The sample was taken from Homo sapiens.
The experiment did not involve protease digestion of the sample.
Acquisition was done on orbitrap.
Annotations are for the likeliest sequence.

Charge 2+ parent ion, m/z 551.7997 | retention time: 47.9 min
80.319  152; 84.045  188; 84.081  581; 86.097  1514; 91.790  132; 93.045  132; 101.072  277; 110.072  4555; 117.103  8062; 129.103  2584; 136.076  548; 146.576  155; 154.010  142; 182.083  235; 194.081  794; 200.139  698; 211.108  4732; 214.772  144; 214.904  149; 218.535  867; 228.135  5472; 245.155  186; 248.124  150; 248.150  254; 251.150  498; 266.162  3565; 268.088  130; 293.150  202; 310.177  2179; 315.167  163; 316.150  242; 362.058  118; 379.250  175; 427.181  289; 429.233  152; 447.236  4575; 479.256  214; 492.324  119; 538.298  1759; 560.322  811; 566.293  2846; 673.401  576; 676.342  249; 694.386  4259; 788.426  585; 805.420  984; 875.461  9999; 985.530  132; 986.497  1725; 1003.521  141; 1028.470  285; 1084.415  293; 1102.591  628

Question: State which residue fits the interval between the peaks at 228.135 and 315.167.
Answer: A difference of 87.032 is observed; it matches serine (S), residue mass 87.032.

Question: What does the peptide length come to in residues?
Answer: Residues: 9.

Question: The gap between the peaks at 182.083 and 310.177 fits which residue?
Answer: The residue matching the gap of 128.094 is lysine (K), residue mass 128.095.

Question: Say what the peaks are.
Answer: 84.045 imm(Q-NH3), 84.081 imm(K-NH3), 86.097 imm(L/I), 101.072 imm(Q), 110.072 imm(H), 136.076 imm(Y), 182.083 y1, 200.139 a2, 211.108 b2-NH3, 228.135 b2, 251.150 internal LH, 266.162 internal HK, 293.150 y2-NH3, 310.177 y2, 315.167 b3, 316.150 internal SDL, 429.233 y7-H2O^2+, 447.236 y3, 560.322 y4, 673.401 y5, 788.426 y6, 875.461 y7, 986.497 y8-NH3, 1003.521 y8, 1102.591 prec

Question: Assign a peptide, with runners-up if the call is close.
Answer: VQSDLLHKY, 0.99

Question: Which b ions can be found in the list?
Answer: b2 and b3.

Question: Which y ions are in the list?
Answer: y1, y2, y3, y4, y5, y6, y7 and y8.

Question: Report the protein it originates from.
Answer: Sodium-coupled neutral amino acid symporter 1 (SLC38A1, Q9H2H9), residues 337 to 345.

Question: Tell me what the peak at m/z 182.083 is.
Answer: That peak, m/z 182.083, is y1: the last residue (Y), charge 1+.